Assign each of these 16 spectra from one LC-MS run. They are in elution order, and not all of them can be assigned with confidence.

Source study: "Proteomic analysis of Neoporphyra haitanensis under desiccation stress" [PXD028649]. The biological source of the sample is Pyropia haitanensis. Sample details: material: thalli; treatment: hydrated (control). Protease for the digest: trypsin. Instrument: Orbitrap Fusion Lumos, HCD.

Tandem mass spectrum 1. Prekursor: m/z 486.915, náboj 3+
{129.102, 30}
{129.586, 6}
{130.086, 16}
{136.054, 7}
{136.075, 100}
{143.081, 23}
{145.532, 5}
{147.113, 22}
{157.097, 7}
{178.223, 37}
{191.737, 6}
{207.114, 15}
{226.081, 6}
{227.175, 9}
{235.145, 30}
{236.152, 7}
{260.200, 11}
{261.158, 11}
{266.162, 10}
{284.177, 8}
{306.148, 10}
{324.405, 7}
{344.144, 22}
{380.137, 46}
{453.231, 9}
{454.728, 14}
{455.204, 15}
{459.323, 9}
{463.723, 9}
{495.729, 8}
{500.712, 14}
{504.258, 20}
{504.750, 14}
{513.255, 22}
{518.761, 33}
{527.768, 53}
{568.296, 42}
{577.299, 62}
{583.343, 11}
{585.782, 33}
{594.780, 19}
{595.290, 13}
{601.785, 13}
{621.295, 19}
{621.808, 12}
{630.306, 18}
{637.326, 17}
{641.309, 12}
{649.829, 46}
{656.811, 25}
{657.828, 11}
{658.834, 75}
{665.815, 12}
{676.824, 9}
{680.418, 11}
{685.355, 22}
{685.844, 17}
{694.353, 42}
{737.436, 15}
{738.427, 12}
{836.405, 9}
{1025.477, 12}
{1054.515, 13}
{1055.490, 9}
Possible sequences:
1) AAYVGGSDLQALKK and a calcium ion in place of two protons (+37.947 Da), position not fixed by the fragments - toss-up, 40%
Fragment annotation: y1-H2O at 129.10, y1-NH3 at 130.09, Y immonium at 136.08, b2 at 143.08, y1 at 147.11, int VG at 157.10, b3 at 306.15, y4 at 459.32, y10-H2O^2+ at 518.76, y10^2+ at 527.77, y11-H2O^2+ at 568.30, y11^2+ at 577.30, y12-H2O^2+ at 649.83, b13^2+ at 656.81, y12^2+ at 658.83, y13-H2O^2+ at 685.36, y13-NH3^2+ at 685.84, y13^2+ at 694.35, y7-NH3 at 836.41, y10 at 1054.52

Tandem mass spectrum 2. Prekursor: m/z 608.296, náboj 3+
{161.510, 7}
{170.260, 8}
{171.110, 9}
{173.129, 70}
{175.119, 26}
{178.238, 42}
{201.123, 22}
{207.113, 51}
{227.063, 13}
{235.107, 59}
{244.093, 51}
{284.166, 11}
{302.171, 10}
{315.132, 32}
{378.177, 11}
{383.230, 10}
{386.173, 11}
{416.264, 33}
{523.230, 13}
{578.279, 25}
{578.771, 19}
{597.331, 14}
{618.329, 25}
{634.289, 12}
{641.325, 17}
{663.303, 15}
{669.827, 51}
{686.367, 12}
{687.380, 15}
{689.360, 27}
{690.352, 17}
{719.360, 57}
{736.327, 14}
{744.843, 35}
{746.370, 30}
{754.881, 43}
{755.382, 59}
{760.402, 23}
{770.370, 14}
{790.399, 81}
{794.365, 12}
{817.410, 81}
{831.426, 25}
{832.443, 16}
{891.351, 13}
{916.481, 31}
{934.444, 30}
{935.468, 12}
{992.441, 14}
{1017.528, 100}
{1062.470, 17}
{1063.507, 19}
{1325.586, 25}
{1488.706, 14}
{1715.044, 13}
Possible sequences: no confident match

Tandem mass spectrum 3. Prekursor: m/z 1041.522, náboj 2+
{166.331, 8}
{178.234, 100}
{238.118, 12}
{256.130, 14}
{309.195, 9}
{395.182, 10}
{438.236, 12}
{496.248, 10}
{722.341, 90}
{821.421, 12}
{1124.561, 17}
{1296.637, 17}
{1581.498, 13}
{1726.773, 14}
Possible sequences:
1) GPTVTETVTATTTVPEGEYK selected as M+1 - very likely, 90%
Residues whose order the peaks leave open: G1-T3, V4-V8, T9-A10, P15-E16, G17-K20
Fragment annotation: b3-H2O at 238.12, b3 at 256.13, b5-H2O at 438.24, y4 at 496.25, y6 at 722.34, y7 at 821.42, y10 at 1124.56, y12 at 1296.64

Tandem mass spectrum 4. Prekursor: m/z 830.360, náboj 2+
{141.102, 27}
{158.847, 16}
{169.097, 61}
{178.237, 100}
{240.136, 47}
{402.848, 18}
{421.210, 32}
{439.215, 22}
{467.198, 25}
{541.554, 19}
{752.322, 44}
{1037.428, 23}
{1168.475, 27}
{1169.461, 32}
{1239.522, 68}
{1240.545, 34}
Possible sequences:
1) ANSGHPGMPMGMAPAAY - very likely, 90%
Residues whose order the peaks leave open: A1-H5, P6-M8, P9-G11, P14-Y17
Fragment annotation: int APA at 240.14, y4 at 421.21, b5 at 467.20, b8 at 752.32, b11 at 1037.43, b12 at 1168.48, b13 at 1239.52

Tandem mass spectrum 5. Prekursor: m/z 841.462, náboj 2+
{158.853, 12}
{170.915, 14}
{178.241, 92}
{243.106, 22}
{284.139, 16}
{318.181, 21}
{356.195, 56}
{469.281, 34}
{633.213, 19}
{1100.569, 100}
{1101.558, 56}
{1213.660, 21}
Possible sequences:
1) INQIIPENASVQDLK - toss-up, 60%
2) AAAAALLDVVDPNNVTK - long shot, 5%
More than one peptide fits the precursor and some of the fragments.
Fragment annotation for the leading candidate: b3 at 356.20, b4 at 469.28, y10 at 1100.57, y11 at 1213.66

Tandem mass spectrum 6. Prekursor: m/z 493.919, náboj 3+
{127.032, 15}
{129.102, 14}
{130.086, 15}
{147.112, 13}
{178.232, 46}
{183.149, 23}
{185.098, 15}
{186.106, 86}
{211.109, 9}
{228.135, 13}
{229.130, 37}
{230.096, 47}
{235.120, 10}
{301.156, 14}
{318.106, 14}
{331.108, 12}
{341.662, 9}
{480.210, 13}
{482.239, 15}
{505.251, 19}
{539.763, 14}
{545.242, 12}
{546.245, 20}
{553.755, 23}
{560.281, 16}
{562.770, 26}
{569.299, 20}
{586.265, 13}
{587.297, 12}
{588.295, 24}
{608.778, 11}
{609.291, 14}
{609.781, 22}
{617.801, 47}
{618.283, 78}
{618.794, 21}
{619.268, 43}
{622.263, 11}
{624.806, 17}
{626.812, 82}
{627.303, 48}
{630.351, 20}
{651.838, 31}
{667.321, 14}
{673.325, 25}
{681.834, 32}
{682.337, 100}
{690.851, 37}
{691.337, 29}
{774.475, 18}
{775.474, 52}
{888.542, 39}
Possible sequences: unassigned

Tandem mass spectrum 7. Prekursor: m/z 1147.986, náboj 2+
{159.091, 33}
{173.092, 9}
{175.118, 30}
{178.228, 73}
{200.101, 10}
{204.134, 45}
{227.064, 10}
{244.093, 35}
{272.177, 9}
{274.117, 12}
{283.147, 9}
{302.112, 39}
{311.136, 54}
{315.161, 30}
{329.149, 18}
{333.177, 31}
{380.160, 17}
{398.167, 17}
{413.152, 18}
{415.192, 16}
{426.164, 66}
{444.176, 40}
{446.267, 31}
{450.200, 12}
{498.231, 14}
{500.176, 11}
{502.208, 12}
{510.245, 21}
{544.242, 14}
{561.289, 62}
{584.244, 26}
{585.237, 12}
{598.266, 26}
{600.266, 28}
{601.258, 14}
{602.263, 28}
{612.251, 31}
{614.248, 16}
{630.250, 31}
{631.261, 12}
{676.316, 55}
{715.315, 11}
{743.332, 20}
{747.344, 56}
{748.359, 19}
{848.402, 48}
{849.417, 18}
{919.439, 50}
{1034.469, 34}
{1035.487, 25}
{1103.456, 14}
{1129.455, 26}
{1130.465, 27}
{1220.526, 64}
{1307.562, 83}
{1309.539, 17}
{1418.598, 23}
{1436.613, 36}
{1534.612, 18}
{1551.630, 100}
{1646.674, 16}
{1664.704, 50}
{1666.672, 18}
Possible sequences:
1) EAQDWLDESGEDATADDLEGK selected as M+1 - near certain, 99%
Residues whose order the peaks leave open: E1-Q3, G10-E11, G20-K21
Fragment annotation: W immonium at 159.09, a2 at 173.09, y2 at 204.13, int QD at 244.09, int DW-CO at 274.12, int DW at 302.11, b3-H2O at 311.14, y3-H2O at 315.16, b3 at 329.15, y3 at 333.18, b4-H2O at 426.16, b4 at 444.18, y4 at 446.27, int WLDE at 544.24, y5 at 561.29, y12-NH3^2+ at 602.26, b5-H2O at 612.25, b5 at 630.25, y6 at 676.32, b6 at 743.33, y7 at 747.34, y8 at 848.40, y9 at 919.44, y10 at 1034.47, y12 at 1220.53, y13 at 1307.56, y14-H2O at 1418.60, y14 at 1436.61, y15-NH3 at 1534.61, y15 at 1551.63, y16-H2O at 1646.67, y16 at 1664.70

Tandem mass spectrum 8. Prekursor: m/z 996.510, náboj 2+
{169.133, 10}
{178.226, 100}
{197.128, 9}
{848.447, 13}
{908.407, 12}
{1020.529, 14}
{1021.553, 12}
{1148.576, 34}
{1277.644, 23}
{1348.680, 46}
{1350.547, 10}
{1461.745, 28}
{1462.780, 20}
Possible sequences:
1) FDAPVLAEGATAGTETSVVR selected as M+1 - very likely, 90%
Residues whose order the peaks leave open: F1-V5, G9-A10, T11-A12, G13-R20
Fragment annotation: int PV-CO at 169.13, int PV at 197.13, y8 at 848.45, y10 at 1020.53, y12 at 1148.58, y13 at 1277.64, y14 at 1348.68, y15 at 1461.75

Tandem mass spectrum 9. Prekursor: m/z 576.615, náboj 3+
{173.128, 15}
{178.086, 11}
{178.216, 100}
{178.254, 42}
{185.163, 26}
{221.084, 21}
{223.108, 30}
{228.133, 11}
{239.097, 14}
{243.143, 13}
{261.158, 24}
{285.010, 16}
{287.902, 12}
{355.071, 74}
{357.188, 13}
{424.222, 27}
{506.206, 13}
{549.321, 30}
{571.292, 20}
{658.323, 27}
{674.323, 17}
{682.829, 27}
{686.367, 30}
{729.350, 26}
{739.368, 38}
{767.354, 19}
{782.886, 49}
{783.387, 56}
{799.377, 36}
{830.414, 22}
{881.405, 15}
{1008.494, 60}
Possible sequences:
1) YSIEQVGVTASFYGGK plus a sodium ion in place of a proton (+21.982 Da), site not determined - very likely, 90%
Fragment annotation: a2 at 223.11, y3 at 261.16, y4 at 424.22, y5 at 571.29, y6 at 658.32, y13-NH3^2+ at 674.32, y13^2+ at 682.83, y14^2+ at 739.37, y15^2+ at 782.89, y15^2+ iso1 at 783.39, y8 at 830.41, b8-NH3 at 881.41

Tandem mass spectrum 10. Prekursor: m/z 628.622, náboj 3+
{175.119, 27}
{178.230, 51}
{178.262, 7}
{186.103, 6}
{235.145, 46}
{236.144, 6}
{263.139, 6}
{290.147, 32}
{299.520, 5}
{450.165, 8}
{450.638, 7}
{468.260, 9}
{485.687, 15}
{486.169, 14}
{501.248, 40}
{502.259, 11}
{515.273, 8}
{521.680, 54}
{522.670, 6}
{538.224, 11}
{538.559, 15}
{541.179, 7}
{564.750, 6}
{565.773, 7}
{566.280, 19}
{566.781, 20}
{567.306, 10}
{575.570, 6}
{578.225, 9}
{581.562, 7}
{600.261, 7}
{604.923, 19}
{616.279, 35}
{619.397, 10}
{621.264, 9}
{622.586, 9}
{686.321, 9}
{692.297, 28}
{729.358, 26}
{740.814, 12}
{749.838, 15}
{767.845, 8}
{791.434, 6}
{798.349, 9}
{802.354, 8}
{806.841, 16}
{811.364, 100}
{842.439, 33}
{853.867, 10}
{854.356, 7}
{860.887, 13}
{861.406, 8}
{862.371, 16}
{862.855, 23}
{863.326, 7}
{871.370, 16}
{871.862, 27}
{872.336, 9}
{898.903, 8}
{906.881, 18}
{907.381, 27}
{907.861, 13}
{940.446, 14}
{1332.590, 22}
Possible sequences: no confident match

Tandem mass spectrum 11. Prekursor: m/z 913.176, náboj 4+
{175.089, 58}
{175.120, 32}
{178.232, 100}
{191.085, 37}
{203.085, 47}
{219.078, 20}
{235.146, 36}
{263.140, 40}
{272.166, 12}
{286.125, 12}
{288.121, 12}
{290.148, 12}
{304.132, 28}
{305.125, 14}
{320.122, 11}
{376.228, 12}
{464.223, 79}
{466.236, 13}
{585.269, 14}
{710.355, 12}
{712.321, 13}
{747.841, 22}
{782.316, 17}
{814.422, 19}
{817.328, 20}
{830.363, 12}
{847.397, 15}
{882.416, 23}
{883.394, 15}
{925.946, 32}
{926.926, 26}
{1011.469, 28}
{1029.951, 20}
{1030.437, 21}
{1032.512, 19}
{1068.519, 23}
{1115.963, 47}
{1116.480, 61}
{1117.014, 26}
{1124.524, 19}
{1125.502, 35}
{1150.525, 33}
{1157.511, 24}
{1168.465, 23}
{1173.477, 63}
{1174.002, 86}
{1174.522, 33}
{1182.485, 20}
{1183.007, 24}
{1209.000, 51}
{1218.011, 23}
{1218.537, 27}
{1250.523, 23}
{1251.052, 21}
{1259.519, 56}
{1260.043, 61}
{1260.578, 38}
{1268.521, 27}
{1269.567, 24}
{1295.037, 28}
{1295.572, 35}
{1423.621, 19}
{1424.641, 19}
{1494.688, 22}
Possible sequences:
1) YVLASPETATDSDYNGISGVIAHEYFHNYSGNR selected as M+2 - likely, 70%
2) YVLASPETATDSDYN(+0.98)GISGVIAHEYFHNYSGNR selected as M+1 - long shot, 15%
Either deamidation, or the instrument picked a heavier isotope.
Fragment annotation for the leading candidate: y1 at 175.12, a2 at 235.15, b2 at 263.14, b3 at 376.23, y11^2+ at 712.32, y12^2+ at 747.84, y7-NH3 at 830.36, y7 at 847.40, y15^2+ at 882.42, y16^2+ at 925.95, y9 at 1157.51, y10-H2O at 1268.52, y11 at 1423.62, y12 at 1494.69

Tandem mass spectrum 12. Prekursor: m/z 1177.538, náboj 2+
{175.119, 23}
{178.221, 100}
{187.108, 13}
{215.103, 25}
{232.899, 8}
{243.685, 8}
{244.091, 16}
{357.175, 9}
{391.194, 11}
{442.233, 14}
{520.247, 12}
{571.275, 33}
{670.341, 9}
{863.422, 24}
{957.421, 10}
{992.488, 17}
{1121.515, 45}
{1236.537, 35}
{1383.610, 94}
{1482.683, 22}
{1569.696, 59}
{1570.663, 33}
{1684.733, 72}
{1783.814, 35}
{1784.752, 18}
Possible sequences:
1) N(+0.98)VLNEVDSIFDEDSQKETDR - very likely, 85%
Residues whose order the peaks leave open: N1-V2, L3-N4, I9-D13, S14-E17, T18-D19
Fragment annotation: y1 at 175.12, a2 at 187.11, b2 at 215.10, int NE at 244.09, int LNE at 357.18, y3 at 391.19, b4 at 442.23, b5 at 571.28, b6 at 670.34, y7 at 863.42, y12 at 1482.68, y13 at 1569.70, y14 at 1684.73, y15 at 1783.81

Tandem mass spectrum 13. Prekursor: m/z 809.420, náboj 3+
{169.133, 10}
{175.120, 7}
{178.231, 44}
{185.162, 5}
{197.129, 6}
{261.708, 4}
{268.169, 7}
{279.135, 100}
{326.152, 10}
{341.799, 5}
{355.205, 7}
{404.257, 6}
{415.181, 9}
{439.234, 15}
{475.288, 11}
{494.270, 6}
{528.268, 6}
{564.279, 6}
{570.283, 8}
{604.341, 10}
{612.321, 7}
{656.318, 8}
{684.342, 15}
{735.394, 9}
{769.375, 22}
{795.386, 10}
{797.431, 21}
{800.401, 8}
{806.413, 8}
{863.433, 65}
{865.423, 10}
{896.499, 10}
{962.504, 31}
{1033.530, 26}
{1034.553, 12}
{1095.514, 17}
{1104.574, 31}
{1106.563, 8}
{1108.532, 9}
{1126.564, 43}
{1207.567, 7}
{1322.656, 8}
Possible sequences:
1) GYGHLGVIVDDPVAAVGAM(+15.99)E(+14.02)AAGVK - long shot, 35%
Fragment annotation: int PV-CO at 169.13, int PV at 197.13, b4 at 415.18, b7 at 684.34, b8 at 797.43, y8 at 806.41, y9 at 863.43, b9 at 896.50, y10 at 962.50, y11 at 1033.53, y12 at 1104.57, b11-H2O at 1108.53, b11 at 1126.56, b13 at 1322.66

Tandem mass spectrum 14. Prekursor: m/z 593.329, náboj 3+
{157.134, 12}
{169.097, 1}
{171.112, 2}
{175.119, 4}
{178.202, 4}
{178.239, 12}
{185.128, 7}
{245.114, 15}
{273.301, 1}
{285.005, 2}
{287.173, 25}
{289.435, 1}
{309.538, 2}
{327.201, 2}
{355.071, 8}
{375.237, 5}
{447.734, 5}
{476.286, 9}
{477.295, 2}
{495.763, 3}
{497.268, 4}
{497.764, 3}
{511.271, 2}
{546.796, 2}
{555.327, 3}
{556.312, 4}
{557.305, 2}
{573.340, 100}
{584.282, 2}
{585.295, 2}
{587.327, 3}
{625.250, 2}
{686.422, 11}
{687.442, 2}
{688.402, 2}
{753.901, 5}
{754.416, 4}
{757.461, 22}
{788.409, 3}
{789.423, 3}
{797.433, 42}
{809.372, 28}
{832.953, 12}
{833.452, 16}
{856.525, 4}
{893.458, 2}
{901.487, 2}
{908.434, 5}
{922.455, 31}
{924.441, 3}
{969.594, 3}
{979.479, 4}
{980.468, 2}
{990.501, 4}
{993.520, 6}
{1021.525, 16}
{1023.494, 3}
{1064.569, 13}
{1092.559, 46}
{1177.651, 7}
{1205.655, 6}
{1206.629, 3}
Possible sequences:
1) LASGELTDIVAIPTSIR + a sodium ion in place of a proton (+21.982 Da) (site open) - very likely, 90%
Fragment annotation: a2 at 157.13, int VA at 171.11, y1 at 175.12, b2 at 185.13, y5^2+ at 287.17, y3 at 375.24, y4 at 476.29, y5-H2O at 555.33, y5-NH3 at 556.31, y5 at 573.34, parent-H2O^3+ at 587.33, y6 at 686.42, y7 at 757.46, y15^2+ at 797.43, b8 at 809.37, y16^2+ at 832.95, y16^2+ iso1 at 833.45, y8 at 856.53, b9 at 922.46, b10 at 1021.53, a11 at 1064.57, b11 at 1092.56, a12 at 1177.65, b12 at 1205.66

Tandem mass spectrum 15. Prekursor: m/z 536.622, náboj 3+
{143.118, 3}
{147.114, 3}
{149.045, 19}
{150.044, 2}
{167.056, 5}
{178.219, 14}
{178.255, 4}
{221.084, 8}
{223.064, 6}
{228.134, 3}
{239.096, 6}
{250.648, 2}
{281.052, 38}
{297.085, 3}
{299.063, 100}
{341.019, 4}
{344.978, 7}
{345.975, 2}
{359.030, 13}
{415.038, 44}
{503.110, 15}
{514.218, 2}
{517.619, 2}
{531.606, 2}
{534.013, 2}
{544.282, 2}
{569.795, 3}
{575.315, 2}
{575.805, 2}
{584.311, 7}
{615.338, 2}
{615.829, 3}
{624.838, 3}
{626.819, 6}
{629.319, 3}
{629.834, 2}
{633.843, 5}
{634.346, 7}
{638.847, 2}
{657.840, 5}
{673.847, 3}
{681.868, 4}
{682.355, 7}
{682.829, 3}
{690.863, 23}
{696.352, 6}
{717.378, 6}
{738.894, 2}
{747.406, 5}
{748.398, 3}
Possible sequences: unknown

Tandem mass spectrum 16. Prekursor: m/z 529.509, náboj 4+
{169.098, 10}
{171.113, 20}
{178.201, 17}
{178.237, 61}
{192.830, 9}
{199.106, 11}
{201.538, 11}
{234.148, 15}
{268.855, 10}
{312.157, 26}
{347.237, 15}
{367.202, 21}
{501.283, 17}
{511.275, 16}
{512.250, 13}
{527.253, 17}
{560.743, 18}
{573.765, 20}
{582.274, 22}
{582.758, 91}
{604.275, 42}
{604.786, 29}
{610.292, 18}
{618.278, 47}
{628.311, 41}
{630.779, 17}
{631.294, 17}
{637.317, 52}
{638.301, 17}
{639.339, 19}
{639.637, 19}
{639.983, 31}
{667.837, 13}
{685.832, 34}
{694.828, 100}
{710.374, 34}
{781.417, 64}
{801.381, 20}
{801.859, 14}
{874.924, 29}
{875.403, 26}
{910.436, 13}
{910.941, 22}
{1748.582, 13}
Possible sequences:
1) TPPAFGGIDGVNAVAAEYLSK with a calcium ion in place of two protons (+37.947 Da) (unlocalised) - toss-up, 40%
Fragment annotation: a2 at 171.11, b2 at 199.11, y2 at 234.15, y3 at 347.24, b4 at 367.20, b7-H2O at 610.29, b7 at 628.31, y5 at 639.34, y6 at 710.37, y7 at 781.42, y16^2+ at 801.38, y17^2+ at 874.92, y18^2+ at 910.44, y18^2+ iso1 at 910.94